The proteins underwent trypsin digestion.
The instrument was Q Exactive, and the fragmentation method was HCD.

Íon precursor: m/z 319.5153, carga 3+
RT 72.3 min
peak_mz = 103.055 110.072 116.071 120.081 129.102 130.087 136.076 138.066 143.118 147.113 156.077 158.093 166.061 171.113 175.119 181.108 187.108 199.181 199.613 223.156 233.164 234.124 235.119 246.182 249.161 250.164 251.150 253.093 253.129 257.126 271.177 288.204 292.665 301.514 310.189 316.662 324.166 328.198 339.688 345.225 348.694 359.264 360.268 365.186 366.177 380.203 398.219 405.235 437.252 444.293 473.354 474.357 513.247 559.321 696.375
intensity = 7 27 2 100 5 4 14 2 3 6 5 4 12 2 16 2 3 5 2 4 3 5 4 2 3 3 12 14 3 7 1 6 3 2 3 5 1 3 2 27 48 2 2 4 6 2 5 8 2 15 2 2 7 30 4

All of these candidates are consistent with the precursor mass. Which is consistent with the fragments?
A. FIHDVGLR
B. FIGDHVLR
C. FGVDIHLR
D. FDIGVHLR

A; FIHDVGLR.

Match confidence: firm, 99%
Fragment ions: 110.07 Imm-H | 120.08 Imm-F | 143.12 int. GL-28 | 158.09 y1-17 | 171.11 int. GL | 175.12 y1 | 199.61 b3^2 | 223.16 int. IH-28 | 233.16 a2 | 251.15 int. IH | 253.09 int. HD | 257.13 b4^2 | 271.18 y2-17 | 288.20 y2 | 328.20 y3-17 | 339.69 y6-18^2 | 345.23 y3 | 348.69 y6^2 | 366.18 int. IHD | 398.22 b3 | 405.24 y7^2 | 444.29 y4 | 513.25 b4 | 559.32 y5 | 696.38 y6